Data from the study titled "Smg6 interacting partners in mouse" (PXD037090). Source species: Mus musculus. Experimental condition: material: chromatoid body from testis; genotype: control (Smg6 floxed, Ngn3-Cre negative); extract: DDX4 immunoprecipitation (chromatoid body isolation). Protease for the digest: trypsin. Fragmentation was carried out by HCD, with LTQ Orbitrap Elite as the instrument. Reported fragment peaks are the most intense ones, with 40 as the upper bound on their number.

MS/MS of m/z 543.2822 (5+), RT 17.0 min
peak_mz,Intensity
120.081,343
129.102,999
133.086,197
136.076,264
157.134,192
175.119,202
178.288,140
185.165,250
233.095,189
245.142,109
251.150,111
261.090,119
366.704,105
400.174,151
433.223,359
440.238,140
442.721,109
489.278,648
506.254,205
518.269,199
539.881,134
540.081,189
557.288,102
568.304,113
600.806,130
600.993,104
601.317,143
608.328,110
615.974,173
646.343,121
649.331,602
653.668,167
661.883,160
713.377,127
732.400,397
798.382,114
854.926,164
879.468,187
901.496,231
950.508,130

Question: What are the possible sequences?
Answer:
1. MEKGEHSIVYLKPSYAFGSVGKER (0.99)

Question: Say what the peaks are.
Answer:
mz,ion
120.081,imm. F
136.076,imm. Y
175.119,y(1)
233.095,a(2)
245.142,y(4)²⁺
261.090,b(2)
366.704,y(7)²⁺
400.174,b(7)²⁺
433.223,y(12)³⁺
440.238,y(8)²⁺
489.278,y(4)
506.254,b(9)²⁺
539.881,parent-NH3⁵⁺
540.081,parent-NH3⁵⁺+i
557.288,y(10)²⁺
600.806,y(11)²⁺
600.993,y(16)³⁺
649.331,y(12)²⁺
713.377,y(13)²⁺
732.400,y(7)
879.468,y(8)
950.508,y(9)

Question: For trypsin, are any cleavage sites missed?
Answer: After K3 and K22; 2 in total.